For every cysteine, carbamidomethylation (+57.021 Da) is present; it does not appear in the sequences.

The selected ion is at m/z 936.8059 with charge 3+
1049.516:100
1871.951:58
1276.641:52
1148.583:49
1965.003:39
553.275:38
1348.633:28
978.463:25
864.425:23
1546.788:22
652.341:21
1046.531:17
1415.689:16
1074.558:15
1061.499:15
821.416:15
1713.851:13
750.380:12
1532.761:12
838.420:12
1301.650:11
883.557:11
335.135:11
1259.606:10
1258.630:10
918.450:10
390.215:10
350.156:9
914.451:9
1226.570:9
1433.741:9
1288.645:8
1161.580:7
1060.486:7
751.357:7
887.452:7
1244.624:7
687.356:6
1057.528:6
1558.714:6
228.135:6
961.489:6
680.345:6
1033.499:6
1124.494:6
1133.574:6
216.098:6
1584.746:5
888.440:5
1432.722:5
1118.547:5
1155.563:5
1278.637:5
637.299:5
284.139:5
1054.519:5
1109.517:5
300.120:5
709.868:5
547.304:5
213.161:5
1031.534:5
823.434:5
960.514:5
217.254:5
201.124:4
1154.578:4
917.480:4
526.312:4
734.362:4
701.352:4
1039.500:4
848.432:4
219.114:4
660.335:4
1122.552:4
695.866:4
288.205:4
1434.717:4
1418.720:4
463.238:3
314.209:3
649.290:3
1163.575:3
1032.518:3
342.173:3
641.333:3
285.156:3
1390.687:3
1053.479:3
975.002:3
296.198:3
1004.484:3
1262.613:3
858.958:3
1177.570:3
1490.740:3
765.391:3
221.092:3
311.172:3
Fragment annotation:
390.215	y3 +SQR
553.275	y4 +Y
652.341	y5 +V
838.420	y6 +W
1049.516	y8 +NP
1148.583	y9 +V
1276.641	y10 +Q
1432.722	y12 +GV
864.425	b8
961.489	b9 +P
1074.558	b10 +I
1161.580	b11 +S
1532.761	b15
917.480	y7-H2O
918.450	y7-NH3
1259.606	y10-NH3
1258.630	b12-NH3
1415.689	b14-H2O
1244.624	b23-H2O²⁺
201.124	int. LS
216.098	int. NT
228.135	int. VQ
284.139	int. PW
285.156	int. GVQ
300.120	int. PSD
311.172	int. VNP
What it could be:
1) [Carbamyl]-APSDLSHLPISNTGVQVNPWVYSQR [0.65]

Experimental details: The biological source of the sample is Danio rerio. Sample conditions: material: regenerating mandible tissue. The peptides come from proteins digested with trypsin. What were the spectra measured on? Q Exactive HF. Fragment peaks have been charge-reduced to 1+ wherever their charge could be determined.